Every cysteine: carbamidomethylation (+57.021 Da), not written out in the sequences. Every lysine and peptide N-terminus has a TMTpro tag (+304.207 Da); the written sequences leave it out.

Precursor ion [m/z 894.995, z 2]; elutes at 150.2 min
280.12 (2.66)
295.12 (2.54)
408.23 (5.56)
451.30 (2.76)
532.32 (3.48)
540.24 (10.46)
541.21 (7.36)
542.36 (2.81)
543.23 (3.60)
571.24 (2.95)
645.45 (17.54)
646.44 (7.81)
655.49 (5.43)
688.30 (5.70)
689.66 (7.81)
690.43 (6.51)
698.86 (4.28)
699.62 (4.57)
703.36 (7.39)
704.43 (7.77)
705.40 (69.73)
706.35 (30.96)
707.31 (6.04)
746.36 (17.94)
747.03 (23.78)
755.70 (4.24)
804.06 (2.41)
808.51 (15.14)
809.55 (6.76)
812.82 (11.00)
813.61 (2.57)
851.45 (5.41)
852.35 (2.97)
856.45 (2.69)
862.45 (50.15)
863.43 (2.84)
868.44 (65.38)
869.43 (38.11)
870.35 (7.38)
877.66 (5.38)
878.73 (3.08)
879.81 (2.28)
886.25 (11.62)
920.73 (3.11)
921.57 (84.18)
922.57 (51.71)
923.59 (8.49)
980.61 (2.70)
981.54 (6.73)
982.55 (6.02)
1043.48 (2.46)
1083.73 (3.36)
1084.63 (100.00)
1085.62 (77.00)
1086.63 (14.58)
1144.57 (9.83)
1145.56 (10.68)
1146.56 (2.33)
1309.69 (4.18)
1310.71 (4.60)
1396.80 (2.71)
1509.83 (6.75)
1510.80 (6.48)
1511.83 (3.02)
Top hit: NLLYIYPQSLNF
ID confidence: secure
Modifications: only the fixed ones; Formula: C80[13C]7H130N16[15N]2O22; Calculated mass: 1787.9783 Da; Matched intensity: 69%; Bonds covered: 8 of 11; Protein match: Dedicator of cytokinesis protein 7 (DOCK7, Q96N67); Order taken from the database: N1-L2, P7-Q8, N11-F12
Assigned peaks:
* 1084.63 = b6
* 921.57 = b5
* 1085.62 = b6 iso1
* 705.40 = y6
* 868.44 = y7
* 922.57 = b5 iso1
* 869.43 = y7 iso1
* 706.35 = y6 iso1
* 645.45 = b3
* 808.51 = b4
* 886.25 = parent-H2O++
* 1144.57 = y9
* 646.44 = b3 iso1
* 809.55 = b4 iso1
* 1509.83 = b10
* 981.54 = y8
* 1510.80 = b10 iso1
* 688.30 = y6-NH3
* 851.45 = y7-NH3
* 1309.69 = b8
* 532.32 = b2
* 852.35 = y7-NH3 iso1
* 1396.80 = b9
* 280.12 = y2

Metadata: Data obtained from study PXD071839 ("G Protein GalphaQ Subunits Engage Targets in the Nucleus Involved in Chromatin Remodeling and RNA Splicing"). The biological material was derived from Homo sapiens. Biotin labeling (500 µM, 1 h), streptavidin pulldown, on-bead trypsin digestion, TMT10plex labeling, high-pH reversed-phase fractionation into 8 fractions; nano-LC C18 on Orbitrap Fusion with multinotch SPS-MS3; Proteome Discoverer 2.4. Experimental condition: strain: HEK293A; material: cells; extract: streptavidin pulldown of biotinylated proteins; multiplexed conditions: Galphaq(Q209L)-TurboID, Galphaq(wild type)-TurboID, TurboID-CaaX control. Protease used: trypsin. Fragmentation by CID; spectra measured on Orbitrap Fusion. Fragment m/z values are accurate only to about 0.5.